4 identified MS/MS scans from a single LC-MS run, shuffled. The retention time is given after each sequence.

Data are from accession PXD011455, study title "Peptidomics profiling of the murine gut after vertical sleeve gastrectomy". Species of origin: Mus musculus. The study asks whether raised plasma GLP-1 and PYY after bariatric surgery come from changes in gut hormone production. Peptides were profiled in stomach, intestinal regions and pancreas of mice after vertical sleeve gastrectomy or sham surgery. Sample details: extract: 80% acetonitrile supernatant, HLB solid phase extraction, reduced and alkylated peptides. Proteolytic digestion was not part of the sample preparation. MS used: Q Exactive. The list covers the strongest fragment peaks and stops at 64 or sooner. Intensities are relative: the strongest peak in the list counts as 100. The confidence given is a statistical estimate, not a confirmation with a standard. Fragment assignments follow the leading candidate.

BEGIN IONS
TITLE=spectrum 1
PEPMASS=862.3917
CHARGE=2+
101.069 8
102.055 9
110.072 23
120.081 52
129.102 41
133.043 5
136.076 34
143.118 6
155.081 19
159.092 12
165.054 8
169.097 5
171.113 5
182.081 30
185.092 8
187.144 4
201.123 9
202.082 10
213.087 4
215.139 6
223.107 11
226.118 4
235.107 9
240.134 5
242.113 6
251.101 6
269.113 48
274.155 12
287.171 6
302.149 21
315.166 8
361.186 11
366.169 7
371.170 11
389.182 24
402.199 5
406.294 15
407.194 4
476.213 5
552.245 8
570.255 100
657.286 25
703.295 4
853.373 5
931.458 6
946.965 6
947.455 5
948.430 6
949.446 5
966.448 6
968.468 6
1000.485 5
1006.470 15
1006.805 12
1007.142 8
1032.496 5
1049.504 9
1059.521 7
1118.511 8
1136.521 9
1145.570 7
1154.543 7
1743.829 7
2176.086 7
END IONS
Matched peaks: {"120.081": "imm(F)", "136.076": "imm(Y)", "143.118": "internal-GL-28", "155.081": "internal-PG", "171.113": "internal-GL", "182.081": "y1", "185.092": "internal-SP", "187.144": "internal-LT-28", "201.123": "internal-LS", "202.082": "b3", "215.139": "internal-LT", "235.107": "internal-FS", "242.113": "internal-SPG", "251.101": "y2-18", "269.113": "y2", "287.171": "a4", "302.149": "internal-PGF", "315.166": "b4", "389.182": "internal-SPGF", "402.199": "b5", "552.245": "y5-18", "570.255": "y5", "657.286": "y6", "853.373": "b10", "966.448": "b11", "1136.521": "b13-18"}
Shortlist:
1. SGGLSSSYGGLTSPGFSY [99%]
Recorded at 62.5 min

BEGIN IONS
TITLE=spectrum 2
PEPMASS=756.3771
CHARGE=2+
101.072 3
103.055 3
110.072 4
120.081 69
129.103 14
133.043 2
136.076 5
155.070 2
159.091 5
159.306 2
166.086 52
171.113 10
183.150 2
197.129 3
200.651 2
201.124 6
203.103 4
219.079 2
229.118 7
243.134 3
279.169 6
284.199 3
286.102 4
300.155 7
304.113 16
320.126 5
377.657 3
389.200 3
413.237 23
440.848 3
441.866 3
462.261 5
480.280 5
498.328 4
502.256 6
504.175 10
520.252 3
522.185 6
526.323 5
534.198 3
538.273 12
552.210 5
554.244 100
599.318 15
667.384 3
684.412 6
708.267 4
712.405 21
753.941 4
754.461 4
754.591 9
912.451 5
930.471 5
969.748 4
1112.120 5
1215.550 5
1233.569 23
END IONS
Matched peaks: {"120.081": "imm(F)", "159.091": "imm(W)", "166.086": "y1", "171.113": "b2", "201.124": "internal-DI-28", "219.079": "internal-SM", "229.118": "internal-DI", "243.134": "internal-LE", "279.169": "y2", "284.199": "b3", "286.102": "internal-TSD-18", "300.155": "internal-GLE", "304.113": "internal-TSD", "320.126": "internal-SMT", "413.237": "b4", "498.328": "a5", "526.323": "b5", "684.412": "a6", "712.405": "b6", "912.451": "b8-18", "930.471": "b8", "1215.550": "b11-18", "1233.569": "b11"}
Shortlist:
1. IGLELWSMTSDIF [99%]
Recorded at 91.0 min

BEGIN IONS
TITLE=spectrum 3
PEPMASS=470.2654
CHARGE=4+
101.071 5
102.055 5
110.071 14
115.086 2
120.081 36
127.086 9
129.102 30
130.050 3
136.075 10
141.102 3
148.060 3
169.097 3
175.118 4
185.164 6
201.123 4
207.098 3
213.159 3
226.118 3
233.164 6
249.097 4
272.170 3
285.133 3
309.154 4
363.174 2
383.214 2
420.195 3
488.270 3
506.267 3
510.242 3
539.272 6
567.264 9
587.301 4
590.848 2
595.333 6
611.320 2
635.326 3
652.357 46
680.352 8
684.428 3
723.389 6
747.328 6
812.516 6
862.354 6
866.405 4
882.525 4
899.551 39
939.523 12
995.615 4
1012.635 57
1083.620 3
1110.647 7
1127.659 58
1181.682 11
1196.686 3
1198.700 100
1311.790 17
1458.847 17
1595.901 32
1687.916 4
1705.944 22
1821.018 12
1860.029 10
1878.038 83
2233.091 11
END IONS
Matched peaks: {"101.071": "imm(Q)", "110.071": "imm(H)", "120.081": "imm(F)", "127.086": "a2", "175.118": "y1", "201.123": "internal-LS", "226.118": "internal-PQ", "272.170": "y2", "285.133": "internal-HF", "363.174": "internal-PQH", "420.195": "b4", "510.242": "internal-PQHF", "539.272": "a5", "567.264": "b5", "590.848": "y10-18(2+)", "652.357": "a6", "680.352": "b6", "684.428": "y5", "812.516": "y6", "866.405": "b8", "882.525": "y7-17", "899.551": "y7", "939.523": "precursor(2+)", "995.615": "y8-17", "1012.635": "y8", "1110.647": "y9-17", "1127.659": "y9", "1181.682": "y10-17", "1198.700": "y10", "1311.790": "y11", "1458.847": "y12", "1595.901": "y13", "1705.944": "y14-18", "1821.018": "y15", "1878.038": "precursor"}
Shortlist:
1. GPQHFIADLSKKQRPR [99%]
Recorded at 37.9 min

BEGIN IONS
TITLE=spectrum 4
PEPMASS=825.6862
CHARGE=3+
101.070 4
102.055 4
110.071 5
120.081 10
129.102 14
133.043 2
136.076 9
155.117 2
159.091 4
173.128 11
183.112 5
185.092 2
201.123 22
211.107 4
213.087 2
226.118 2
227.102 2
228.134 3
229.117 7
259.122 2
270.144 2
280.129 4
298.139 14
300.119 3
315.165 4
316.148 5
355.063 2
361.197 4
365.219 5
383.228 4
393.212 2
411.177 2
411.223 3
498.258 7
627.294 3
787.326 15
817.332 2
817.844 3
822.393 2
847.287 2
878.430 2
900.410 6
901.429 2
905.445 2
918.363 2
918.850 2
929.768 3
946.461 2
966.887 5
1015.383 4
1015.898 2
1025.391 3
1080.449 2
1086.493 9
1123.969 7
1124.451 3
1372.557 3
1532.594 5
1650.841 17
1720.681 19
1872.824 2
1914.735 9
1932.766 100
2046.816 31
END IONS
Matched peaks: {"102.055": "a1", "110.071": "imm(H)", "133.043": "imm(C(cam))", "159.091": "imm(W)", "185.092": "internal-PD-28", "201.123": "a2", "211.107": "b2-18", "213.087": "internal-PD", "228.134": "internal-IN", "229.117": "b2", "298.139": "b3-18", "300.119": "internal-PDS", "315.165": "internal-SIN", "316.148": "b3", "361.197": "y2", "411.223": "b4-18", "498.258": "y3", "627.294": "y4", "787.326": "y5", "817.332": "y12(2+)", "900.410": "y6", "918.363": "y14(2+)", "966.887": "y15(2+)", "1080.449": "y17(2+)", "1086.493": "y7", "1123.969": "y18(2+)", "1720.681": "y13", "1932.766": "y15", "2046.816": "y16"}
Shortlist:
1. EVSINPDSTC[+57.0215]GNDWIC[+57.0215]EHRW [99%]
Recorded at 53.9 min